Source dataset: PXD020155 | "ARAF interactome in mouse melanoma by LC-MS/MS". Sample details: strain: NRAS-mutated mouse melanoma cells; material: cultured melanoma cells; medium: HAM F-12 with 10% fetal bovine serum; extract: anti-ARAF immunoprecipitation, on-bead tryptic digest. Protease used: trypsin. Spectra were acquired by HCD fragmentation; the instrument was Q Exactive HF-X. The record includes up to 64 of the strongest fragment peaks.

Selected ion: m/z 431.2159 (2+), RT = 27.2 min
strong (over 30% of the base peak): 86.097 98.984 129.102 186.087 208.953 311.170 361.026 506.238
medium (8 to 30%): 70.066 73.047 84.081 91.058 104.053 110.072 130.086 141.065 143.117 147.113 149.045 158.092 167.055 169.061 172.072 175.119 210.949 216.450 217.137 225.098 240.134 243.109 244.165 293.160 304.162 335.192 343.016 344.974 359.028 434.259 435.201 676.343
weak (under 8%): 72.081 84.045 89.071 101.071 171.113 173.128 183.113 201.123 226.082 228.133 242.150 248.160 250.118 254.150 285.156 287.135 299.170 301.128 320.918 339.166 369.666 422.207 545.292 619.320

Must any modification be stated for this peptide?
Modifications to report: none.

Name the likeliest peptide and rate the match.
#1 ANGLAMER (99%)

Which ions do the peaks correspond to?
Imm-E-H2O 84.045 | Imm-L/I 86.097 | Imm-M 104.053 | a2 158.092 | b2-NH3 169.061 | y1 175.119 | b2 186.087 | b3-H2O 225.098 | b3-NH3 226.082 | internal GLA 242.150 | b3 243.109 | internal NGL 285.156 | y2-NH3 287.135 | y2 304.162 | b4-NH3 339.166 | prec-H2O^2+ 422.207 | y3 435.201 | y4 506.238 | y5 619.320 | y6 676.343

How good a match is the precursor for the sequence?
From the calculated m/z, 431.2160, an error of -0.2 ppm follows.

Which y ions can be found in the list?
y1, y2, y3, y4, y5 and y6.

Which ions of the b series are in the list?
b2 and b3.